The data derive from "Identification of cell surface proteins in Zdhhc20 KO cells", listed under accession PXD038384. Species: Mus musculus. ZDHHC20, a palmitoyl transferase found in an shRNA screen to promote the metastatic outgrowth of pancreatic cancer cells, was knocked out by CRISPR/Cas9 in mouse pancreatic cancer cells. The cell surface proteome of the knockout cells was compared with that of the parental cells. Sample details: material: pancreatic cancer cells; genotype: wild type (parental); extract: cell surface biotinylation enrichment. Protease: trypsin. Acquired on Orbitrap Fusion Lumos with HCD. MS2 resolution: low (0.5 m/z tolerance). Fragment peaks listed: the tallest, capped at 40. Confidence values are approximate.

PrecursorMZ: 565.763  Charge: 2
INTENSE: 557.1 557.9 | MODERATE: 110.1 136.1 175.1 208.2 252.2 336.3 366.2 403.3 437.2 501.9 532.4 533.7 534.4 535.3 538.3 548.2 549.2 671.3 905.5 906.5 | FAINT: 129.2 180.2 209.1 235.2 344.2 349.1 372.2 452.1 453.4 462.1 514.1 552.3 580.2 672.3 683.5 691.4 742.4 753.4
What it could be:
* QPYAHMNGGR: 0.99
Modifications: none; Bond coverage: 7 of 9; From protein: Insulin-like growth factor 1 receptor (Igf1r, Q60751); Neutral mass: 1129.511 Da; Stretches of unproven order: N7-G9
Assignments:
imm(H) 110.1
imm(Y) 136.1
y1 175.1
b2-H2O 208.2
y6++ 336.3
b3-NH3 372.2
y4 403.3
y8++ 453.4
y9++ 501.9
y5 534.4
y5 13C 535.3
precursor-H2O++ 557.1
b5-NH3 580.2
y6 671.3
y6 13C 672.3
y7 742.4
y8 905.5